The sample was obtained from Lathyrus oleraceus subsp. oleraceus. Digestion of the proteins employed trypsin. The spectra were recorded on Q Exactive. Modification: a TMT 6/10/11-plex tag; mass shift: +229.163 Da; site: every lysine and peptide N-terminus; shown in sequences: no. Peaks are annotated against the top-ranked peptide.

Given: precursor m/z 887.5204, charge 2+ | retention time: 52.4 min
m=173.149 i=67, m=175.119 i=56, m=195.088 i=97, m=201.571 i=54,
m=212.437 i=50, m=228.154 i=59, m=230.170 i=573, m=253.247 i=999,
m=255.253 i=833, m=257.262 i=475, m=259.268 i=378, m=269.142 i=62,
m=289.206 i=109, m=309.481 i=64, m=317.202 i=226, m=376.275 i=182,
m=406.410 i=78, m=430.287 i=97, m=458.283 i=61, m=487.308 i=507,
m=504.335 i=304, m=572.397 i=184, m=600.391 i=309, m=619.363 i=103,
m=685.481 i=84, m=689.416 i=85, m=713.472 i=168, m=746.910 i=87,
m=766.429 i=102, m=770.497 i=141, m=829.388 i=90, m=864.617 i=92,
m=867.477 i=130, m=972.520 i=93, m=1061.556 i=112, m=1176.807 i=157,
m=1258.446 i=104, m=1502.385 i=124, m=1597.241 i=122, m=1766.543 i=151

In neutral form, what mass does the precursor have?
Neutral mass = 2 × (m/z − 1.00728) = 1773.026 Da.

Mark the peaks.
376.275 y(1) +K, 504.335 y(2) +Q, 619.363 y(3) +D, 766.429 y(4) +F, 867.477 y(5) +T, 1061.556 y(7) +GH, 317.202 b(1) +S, 430.287 b(2) +I, 487.308 b(3) +G, 600.391 b(4) +L, 713.472 b(5) +I, 770.497 b(6) +G, 289.206 a(1), 572.397 a(4), 685.481 a(5), 230.170 cleaved tag

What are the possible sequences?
{"SIGLIGHTFDQK": "99%"}

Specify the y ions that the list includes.
y1, y2, y3, y4, y5 and y7.

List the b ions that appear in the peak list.
b1, b2, b3, b4, b5 and b6.

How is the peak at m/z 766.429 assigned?
The peak at m/z 766.429 is the ion y(4), which here means the last 4 residues (FDQK), charge 1+.